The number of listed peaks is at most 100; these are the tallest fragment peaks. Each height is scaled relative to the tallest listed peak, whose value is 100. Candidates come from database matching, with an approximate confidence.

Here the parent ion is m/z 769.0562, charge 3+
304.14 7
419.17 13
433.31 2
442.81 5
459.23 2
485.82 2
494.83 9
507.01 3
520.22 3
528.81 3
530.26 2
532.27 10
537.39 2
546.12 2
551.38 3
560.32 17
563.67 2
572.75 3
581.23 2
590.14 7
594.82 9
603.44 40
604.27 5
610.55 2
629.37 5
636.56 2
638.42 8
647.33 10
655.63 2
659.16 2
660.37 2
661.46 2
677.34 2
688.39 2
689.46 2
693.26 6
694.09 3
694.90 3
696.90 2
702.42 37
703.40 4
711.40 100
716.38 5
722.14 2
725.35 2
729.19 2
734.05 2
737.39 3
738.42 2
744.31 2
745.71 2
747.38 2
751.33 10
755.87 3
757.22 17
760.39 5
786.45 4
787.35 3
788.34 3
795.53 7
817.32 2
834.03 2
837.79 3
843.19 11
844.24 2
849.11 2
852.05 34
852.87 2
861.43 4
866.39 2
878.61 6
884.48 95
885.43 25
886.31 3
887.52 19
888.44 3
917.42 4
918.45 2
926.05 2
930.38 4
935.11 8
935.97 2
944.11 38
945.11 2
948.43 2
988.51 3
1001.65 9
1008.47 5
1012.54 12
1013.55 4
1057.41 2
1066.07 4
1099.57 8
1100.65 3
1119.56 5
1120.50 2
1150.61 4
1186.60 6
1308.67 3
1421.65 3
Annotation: {"304.14": "y2", "419.17": "y3", "532.27": "y4", "603.44": "y5", "716.38": "y6", "884.48": "y8", "442.81": "y8++", "1012.54": "y9", "507.01": "y9++", "1099.57": "y10", "1186.60": "y11", "689.46": "b4", "917.42": "b6", "988.51": "b7", "494.83": "b7++", "1119.56": "b8", "560.32": "b8++", "647.33": "b10++", "1421.65": "b11", "711.40": "b11++", "795.53": "b13++", "852.05": "b14++", "887.52": "b15++", "944.11": "b16++", "1001.65": "b17++", "1066.07": "b18++", "594.82": "b9-H2O++", "702.42": "b11-H2O++", "843.19": "b14-H2O++", "935.11": "b16-H2O++", "604.27": "y5 iso1", "885.43": "y8 iso1", "918.45": "b6 iso1", "1013.55": "y9 iso1", "1100.65": "y10 iso1", "1120.50": "b8 iso1"}
Ranked matches:
- K[+229.1629]TDDVEAMSSQPALALDER - 0.99
Modifications: a TMT 6/10/11-plex tag on K1
Chemical formula: C93[13C]4H162N25[15N]O36S
Theoretical neutral mass: 2304.1470 Da
Mass error: -0.1 ppm
Share of listed intensity explained: 74%
Cleavages seen: 13 of 18
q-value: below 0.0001
Protein: Microtubule-associated protein 1B (MAP1B, P46821)
Location: 1477-1495
Organism: Homo sapiens
Order taken from the database: K1-D4, V5-E6, P12-A13

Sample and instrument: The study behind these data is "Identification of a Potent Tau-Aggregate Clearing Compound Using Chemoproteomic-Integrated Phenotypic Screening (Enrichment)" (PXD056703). Sampled organism(s): Homo sapiens. Sample conditions: strain: SH-SY5Y; material: cell lysate; extract: streptavidin enrichment of probe-labelled proteins. Enzyme used for proteolysis: trypsin. Instrument: Orbitrap Fusion Lumos, CID. MS2 resolution: low (0.5 m/z tolerance).